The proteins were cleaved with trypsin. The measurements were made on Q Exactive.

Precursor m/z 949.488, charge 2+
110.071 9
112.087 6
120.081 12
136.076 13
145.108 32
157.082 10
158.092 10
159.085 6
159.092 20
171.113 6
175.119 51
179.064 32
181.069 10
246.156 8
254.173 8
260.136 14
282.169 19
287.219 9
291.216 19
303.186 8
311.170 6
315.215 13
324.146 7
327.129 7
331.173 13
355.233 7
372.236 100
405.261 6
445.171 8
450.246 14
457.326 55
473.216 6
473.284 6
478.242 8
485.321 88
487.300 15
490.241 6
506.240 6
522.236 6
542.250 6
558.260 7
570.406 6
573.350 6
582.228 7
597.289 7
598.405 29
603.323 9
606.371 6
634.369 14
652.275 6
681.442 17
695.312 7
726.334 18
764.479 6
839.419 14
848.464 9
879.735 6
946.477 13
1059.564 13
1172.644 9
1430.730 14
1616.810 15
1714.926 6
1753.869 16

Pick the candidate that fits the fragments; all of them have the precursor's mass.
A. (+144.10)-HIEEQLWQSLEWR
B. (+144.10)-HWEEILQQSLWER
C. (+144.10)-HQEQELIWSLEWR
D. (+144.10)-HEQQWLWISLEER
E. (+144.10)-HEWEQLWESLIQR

Candidate B.

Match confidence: very strong
Explained peaks:
  110.071 imm H
  112.087 imm R-NH3
  145.108 intact tag
  158.092 y1-NH3
  159.092 imm W
  175.119 y1
  254.173 a1
  282.169 b1
  355.233 internal-ILQ
  445.171 internal-WEE
  473.216 y3-NH3
  490.241 y3
  558.260 internal-WEEI
  597.289 b3
  603.323 y4
  726.334 b4
  839.419 b5
  946.477 y7
  1059.564 y8
  1172.644 y9
  1430.730 y11
  1616.810 y12